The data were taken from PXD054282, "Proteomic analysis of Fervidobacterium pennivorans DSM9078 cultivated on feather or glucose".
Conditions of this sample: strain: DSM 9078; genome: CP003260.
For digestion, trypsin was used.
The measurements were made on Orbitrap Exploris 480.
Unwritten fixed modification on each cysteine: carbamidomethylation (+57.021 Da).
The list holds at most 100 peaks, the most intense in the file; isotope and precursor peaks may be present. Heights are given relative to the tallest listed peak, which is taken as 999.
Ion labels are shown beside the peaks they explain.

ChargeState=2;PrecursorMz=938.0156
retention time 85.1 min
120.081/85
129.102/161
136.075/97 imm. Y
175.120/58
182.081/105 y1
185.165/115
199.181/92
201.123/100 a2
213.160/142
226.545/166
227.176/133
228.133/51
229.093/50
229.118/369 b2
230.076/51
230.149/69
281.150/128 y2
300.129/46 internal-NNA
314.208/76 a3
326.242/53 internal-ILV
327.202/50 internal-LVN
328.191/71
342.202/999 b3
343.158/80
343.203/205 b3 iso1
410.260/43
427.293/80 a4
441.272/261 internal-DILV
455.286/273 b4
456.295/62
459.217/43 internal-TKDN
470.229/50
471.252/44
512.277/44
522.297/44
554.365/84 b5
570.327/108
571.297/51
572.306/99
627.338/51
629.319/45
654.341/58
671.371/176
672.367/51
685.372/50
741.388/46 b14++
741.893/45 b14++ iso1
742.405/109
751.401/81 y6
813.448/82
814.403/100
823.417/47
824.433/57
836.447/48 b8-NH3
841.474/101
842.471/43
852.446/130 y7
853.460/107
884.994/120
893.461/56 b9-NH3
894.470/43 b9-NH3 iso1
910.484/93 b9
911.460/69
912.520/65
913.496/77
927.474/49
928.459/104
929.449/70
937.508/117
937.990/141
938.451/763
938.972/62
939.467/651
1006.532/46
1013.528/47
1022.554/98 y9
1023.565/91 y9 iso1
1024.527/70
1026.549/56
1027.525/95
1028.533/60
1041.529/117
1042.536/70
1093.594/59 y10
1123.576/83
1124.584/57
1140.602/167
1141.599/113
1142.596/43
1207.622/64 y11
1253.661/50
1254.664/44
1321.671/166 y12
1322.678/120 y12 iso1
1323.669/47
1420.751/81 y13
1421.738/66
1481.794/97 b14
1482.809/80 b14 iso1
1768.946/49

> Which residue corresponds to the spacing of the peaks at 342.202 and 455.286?
Here the gap is 113.084, a match for leucine or isoleucine (L/I) with its residue mass of 113.084.

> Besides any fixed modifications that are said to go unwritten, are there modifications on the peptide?
No reportable modification.

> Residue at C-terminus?
Tyrosine [Y].

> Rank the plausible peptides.
IDILVNNAGITKDNLVY, probability 0.99

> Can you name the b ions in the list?
b2, b3, b4, b5, b9 and b14.

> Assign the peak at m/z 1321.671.
mz=1321.671; ion=y12; description=the last 12 residues (NNAGITKDNLVY), charge 1+

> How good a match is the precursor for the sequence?
The error is +0.9 ppm relative to the theoretical m/z of 938.0147.

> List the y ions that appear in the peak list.
y1, y2, y6, y7, y9, y10, y11, y12 and y13.